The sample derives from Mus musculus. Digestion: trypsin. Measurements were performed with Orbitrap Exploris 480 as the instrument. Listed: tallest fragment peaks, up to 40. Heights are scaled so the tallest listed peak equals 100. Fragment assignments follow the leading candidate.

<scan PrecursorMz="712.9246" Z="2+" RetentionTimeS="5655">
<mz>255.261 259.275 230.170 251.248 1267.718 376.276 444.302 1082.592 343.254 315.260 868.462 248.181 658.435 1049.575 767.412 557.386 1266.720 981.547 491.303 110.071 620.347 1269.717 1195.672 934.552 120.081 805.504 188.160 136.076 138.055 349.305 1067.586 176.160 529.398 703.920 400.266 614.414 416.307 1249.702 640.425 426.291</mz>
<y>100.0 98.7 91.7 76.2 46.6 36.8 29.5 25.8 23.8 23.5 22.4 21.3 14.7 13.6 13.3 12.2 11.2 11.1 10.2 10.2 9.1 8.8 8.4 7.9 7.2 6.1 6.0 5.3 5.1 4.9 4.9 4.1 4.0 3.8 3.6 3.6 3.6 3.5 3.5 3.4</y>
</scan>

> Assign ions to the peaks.
120.081 [imm. F], 230.170 [whole tag], 315.260 [a1], 343.254 [b1], 376.276 [y1], 416.307 [a2], 426.291 [b2-H2O], 444.302 [b2], 491.303 [y2], 557.386 [b3], 620.347 [y3], 640.425 [b4-H2O], 658.435 [b4], 703.920 [precursor-H2O²⁺], 767.412 [y4], 805.504 [b5], 868.462 [y5], 934.552 [b6], 981.547 [y6], 1049.575 [b7], 1082.592 [y7]

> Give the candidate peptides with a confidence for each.
[TMT6plex]-ITITFQ[Deamidated]DK[TMT6plex]
Reliability: 0.99

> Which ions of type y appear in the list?
y1, y2, y3, y4, y5, y6 and y7.

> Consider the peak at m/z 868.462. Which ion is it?
The identity of the m/z 868.462 peak is y5: the last 5 residues (TFQDK), charge 1+.

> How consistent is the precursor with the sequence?
The m/z should be 712.9237 in theory, so the error is +1.3 ppm.